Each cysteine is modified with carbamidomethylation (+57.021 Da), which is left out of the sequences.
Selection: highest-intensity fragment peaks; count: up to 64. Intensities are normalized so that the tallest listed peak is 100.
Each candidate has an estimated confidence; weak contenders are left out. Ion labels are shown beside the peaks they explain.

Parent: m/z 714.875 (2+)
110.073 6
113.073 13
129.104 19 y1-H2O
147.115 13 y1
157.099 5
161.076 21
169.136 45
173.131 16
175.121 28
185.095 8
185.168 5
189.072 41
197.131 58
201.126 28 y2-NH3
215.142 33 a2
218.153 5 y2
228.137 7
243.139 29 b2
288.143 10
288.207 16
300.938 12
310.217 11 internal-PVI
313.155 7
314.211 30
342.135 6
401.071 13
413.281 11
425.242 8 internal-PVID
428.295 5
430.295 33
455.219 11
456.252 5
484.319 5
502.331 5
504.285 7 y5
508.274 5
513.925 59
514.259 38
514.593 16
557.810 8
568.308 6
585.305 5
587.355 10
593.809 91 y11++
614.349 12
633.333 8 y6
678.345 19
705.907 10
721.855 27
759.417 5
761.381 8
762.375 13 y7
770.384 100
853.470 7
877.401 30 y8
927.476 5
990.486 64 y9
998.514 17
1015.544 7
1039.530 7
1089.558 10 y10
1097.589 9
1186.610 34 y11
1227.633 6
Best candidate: IEPVIDEEANTAK, 99%
Calculated mass: 1427.7144 Da
Intensity explained: 33%
Cleavages seen: 9 of 12
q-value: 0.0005
Protein match: DNA polymerase III PolC-type (polC, A0AAW9JNV0)
Location: 162-174
Protein's organism: Carnobacterium maltaromaticum
Order not shown by the fragments: I1-E2, A9-T11
Further peaks fit a co-eluting peptide: SIIVAQEAADRVR (2+), giving y1 175.121, b3 314.211, b4 413.281, y3 430.295, b5 484.319, y9 1015.544

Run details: Recorded for this sample: material: bacterial cells; medium: meat simulation medium; time: exponential growth phase. Digestion protease: trypsin. Which instrument and fragmentation? Q Exactive HF-X and HCD.